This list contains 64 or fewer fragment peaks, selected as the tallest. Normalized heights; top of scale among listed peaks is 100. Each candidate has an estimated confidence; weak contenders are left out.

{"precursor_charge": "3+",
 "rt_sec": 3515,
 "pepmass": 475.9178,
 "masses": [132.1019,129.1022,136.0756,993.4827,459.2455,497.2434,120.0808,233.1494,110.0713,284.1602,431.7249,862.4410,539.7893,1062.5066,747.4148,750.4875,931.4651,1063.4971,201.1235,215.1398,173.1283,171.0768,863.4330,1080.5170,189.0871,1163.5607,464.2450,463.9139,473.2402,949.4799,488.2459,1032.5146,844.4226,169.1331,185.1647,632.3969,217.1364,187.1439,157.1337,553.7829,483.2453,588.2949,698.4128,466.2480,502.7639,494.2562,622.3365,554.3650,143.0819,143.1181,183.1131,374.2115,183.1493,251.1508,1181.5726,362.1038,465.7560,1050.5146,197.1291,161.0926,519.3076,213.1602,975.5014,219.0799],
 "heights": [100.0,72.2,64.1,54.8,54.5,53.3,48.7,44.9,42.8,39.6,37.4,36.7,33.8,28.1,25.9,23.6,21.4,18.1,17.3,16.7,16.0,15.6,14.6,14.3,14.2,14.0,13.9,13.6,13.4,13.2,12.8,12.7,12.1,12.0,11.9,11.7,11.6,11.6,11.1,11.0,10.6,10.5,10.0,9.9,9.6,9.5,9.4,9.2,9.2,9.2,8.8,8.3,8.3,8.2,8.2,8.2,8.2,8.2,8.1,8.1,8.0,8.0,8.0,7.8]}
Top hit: YRKALDDMISTL (very strong)
Precursor mass error: -1.2 ppm
Bonds covered: 7 of 11
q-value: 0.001
From protein: T-complex protein 1 subunit gamma (CCT3, P49368)
Protein positions: 126-137
Taxon: Homo sapiens
Fragment assignments: 132.1019 = y1, 136.0756 = immonium Y, 215.1398 = y2-H2O, 233.1494 = y2, 251.1508 = b4-H2O++, 362.1038 = int. DDM, 374.2115 = b6++, 431.7249 = b7++, 497.2434 = b8++, 519.3076 = b4, 553.7829 = b9++, 588.2949 = b10-H2O++, 747.4148 = b6, 862.4410 = b7, 993.4827 = b8

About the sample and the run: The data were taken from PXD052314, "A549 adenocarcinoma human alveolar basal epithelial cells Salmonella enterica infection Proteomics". The study's record names Escherichia coli and Homo sapiens. Sample conditions: strain: A549; material: cells. No protease step here; the peptides were measured undigested. Setup: Orbitrap Exploris 480, HCD.